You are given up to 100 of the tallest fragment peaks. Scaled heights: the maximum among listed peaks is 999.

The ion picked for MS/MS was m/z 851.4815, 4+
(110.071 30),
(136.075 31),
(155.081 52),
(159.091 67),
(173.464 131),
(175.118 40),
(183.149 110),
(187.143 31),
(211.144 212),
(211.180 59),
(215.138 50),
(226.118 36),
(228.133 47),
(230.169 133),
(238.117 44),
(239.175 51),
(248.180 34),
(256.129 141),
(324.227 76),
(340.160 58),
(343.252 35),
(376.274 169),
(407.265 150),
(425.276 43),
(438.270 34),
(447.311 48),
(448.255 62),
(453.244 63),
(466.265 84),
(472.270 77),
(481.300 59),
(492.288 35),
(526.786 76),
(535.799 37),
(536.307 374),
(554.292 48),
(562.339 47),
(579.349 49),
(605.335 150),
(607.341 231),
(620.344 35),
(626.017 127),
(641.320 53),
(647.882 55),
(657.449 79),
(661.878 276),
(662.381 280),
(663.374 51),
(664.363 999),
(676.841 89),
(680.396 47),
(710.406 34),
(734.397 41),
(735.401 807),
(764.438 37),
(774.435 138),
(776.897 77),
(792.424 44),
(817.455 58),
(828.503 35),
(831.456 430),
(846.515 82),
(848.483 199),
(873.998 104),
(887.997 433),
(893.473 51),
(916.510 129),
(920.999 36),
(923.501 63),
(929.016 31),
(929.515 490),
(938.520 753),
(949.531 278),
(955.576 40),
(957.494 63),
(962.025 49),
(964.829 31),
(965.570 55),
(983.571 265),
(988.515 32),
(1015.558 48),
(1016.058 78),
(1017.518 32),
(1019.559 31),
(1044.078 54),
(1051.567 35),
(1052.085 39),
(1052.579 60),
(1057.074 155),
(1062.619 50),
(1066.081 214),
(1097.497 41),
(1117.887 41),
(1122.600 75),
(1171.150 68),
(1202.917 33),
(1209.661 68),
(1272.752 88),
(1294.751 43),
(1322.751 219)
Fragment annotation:
immonium H 110.07
internal PG 155.08
internal LP-CO 183.15
internal IT-CO 187.14
internal LP 211.14
internal IT 215.14
internal PQ 226.12
internal NI 228.13
cleaved tag 230.17
internal TPG-H2O 238.12
internal TPG 256.13
internal PLI 324.23
internal TTH 340.16
b1+ 343.25
y1+ 376.27
internal TPLI 425.28
internal LPQN 453.24
y7-H2O++ 466.27
b7++ 492.29
y2+ 536.31
internal PQNIT 554.29
y9-H2O++ 579.35
b9++ 605.34
y3+ 607.34
b10++ 661.88
b10++ iso1 662.38
y4+ 664.36
b11++ 710.41
y5+ 735.40
y13++ 764.44
b12++ 774.44
b6-H2O+ 828.50
b13++ 831.46
b6+ 846.52
y6+ 848.48
b14++ 888.00
b15-H2O++ 929.52
b15++ 938.52
y7+ 949.53
a7+ 955.58
b7+ 983.57
b17++ 1015.56
b17++ iso1 1016.06
b18-H2O++ 1057.07
y8+ 1062.62
b18++ 1066.08
b20++ 1171.15
b9+ 1209.66
y10+ 1272.75
a10+ 1294.75
b10+ 1322.75
Potential peptides:
  (+229.16)-LTTVTTHPELPQNITPGTPLITLAGAC(+57.02)K(+229.16) (prob. 99%)
Elemental formula: C146[13C]8H258N36[15N]2O45S
Monoisotopic mass: 3401.8998 Da
Cleavages seen: 20 of 27
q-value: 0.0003
Organism: Chaetomium thermophilum
Observed mass: 3401.897 Da
Order not shown by the fragments: T2-T6, P8-E9, P16-G17, P19-L20

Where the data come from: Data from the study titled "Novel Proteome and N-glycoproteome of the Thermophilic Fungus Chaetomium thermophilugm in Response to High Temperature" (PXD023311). In terms of species, the sample is from Thermochaetoides thermophila. Sample conditions: strain: CGMCC 3.17990; material: mycelium; medium: CCM medium; time: 3 days growth; temperature: 30, 50 and 55 °C mixed in one TMT set; fraction: 4. Cleavage enzyme: trypsin. These are HCD spectra acquired on Q Exactive Plus.